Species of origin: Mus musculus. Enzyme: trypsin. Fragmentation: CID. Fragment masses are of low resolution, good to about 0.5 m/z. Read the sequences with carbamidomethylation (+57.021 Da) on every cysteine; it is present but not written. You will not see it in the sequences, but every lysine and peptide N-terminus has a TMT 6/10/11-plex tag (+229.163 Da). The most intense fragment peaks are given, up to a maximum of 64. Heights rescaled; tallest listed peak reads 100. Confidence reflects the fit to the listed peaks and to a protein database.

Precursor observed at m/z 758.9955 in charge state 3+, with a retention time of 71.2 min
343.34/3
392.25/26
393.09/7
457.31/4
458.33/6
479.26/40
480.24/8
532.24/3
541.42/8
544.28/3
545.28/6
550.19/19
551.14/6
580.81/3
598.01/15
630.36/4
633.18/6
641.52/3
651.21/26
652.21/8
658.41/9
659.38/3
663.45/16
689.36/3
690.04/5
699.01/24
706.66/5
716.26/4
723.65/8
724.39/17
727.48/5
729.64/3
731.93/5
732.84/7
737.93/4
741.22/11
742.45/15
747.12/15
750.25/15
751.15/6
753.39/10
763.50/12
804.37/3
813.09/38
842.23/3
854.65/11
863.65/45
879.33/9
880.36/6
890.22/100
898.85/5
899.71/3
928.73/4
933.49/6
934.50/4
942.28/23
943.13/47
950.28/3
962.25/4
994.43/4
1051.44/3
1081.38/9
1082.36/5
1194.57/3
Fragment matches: y3+ (392.25); y3+ isotope (393.09); y4+ (479.26); y4+ isotope (480.24); b7++ (541.42); y5+ (550.19); y5+ isotope (551.14); y11++ (598.01); y6+ (651.21); y6+ isotope (652.21); b9++ (663.45); y13++ or b10++ (699.01); y7+ (750.25); y7+ isotope (751.15); b11++ (763.50); b12++ (813.09); b13++ (863.65); y8+ or b5+ (879.33); b14-H2O++ (890.22); b14++ (898.85); b15++ (942.28); b6+ (994.43); b7+ (1081.38); b7+ isotope (1082.36); y11+ (1194.57)
Rank 1: QCNSCDSPFAEVTASGCR, probability 99%
Mass error: -0.9 ppm; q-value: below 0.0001; Source protein: Cadherin EGF LAG seven-pass G-type receptor 3 (Celsr3, Q91ZI0); Residues: 2095-2112; Taxon: Mus musculus; Stretches of unproven order: Q1-D6, P8-F9, A10-E11, G16-R18